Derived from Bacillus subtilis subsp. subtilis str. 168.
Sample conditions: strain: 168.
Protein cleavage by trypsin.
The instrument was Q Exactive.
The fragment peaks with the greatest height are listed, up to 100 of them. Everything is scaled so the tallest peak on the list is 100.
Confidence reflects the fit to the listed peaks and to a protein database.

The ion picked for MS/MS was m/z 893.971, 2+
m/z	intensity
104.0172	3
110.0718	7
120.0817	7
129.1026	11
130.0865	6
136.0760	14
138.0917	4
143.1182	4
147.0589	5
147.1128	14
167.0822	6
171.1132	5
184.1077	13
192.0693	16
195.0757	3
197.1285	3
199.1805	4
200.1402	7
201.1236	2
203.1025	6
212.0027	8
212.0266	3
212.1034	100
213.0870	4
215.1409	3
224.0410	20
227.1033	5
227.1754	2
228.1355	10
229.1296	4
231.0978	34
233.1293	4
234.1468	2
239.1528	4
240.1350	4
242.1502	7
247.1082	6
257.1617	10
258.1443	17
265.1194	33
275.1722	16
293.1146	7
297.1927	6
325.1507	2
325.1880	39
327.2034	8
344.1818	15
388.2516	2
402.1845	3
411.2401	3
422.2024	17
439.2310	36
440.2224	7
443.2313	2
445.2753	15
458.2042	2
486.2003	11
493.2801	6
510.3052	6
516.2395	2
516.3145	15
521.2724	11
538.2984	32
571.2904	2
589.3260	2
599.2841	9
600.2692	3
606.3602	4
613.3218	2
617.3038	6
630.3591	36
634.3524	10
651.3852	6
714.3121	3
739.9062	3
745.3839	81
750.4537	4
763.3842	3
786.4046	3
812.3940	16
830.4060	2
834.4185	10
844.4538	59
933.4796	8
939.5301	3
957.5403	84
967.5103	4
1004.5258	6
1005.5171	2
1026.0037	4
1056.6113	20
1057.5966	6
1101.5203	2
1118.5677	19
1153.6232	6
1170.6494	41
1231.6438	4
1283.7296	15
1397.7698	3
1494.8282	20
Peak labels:
129.1026 y1-H2O
130.0865 y1-NH3
136.0760 imm(Y)
143.1182 int. GI-CO
147.1128 y1
171.1132 int. GI
184.1077 int. PN-CO
200.1402 int. NL-CO
212.1034 int. PN
228.1355 int. NL
242.1502 int. IQ
257.1617 y2-H2O
258.1443 y2-NH3
265.1194 a2
275.1722 y2
293.1146 b2
325.1880 int. PNL
327.2034 int. LNV
388.2516 y3
439.2310 int. PNLN
445.2753 y4
486.2003 b4-H2O
516.3145 y5
538.2984 int. PNLNV
599.2841 b5-H2O
600.2692 b5-NH3
630.3591 y6
651.3852 int. PNLNVL
714.3121 b6-NH3
745.3839 y7
812.3940 b7-H2O
830.4060 b7
844.4538 y8
957.5403 y9
1056.6113 y10
1153.6232 y11-NH3
1170.6494 y11
1283.7296 y12
1397.7698 y13
1494.8282 y14
Assignment: EYPNLNVLVN[Deamidated]NAGIQK (secure)
Molecular formula: C79H127N21O26; Monoisotopic mass: 1785.9261 Da; Bond coverage: 14 of 15; Protein: Uncharacterized oxidoreductase DltE (dltE, P39577); Neutral mass: 1785.927 Da; Residues whose order the peaks leave open: E1-Y2